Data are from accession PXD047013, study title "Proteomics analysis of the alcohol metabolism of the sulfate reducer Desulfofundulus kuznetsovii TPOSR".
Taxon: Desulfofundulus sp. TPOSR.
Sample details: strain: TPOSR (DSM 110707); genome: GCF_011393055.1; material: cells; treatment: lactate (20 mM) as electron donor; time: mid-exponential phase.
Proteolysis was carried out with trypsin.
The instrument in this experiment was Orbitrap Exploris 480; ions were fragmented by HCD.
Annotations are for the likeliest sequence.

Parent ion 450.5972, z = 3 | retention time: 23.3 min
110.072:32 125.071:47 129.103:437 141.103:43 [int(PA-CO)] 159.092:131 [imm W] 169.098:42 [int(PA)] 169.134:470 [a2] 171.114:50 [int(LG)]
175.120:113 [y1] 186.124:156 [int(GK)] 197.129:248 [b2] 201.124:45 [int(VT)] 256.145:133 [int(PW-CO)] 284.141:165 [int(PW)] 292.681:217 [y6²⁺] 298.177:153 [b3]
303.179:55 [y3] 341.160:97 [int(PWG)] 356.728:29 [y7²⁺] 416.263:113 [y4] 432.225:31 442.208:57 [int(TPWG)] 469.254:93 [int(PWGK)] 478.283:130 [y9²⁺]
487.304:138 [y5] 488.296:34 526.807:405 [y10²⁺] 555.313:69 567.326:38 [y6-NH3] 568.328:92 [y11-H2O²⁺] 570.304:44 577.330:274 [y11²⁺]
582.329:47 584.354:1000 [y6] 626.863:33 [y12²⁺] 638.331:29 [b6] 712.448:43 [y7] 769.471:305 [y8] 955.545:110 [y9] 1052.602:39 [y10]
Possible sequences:
1) PVTPWGKPALGAR, firm, 99%
Modified residues: none
Calculated mass: 1348.7616 Da
Matched intensity: 87%
Cleavages seen: 11 of 12
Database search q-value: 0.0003
Observed mass: 1348.770 Da
Specificity: one end was not made by the enzyme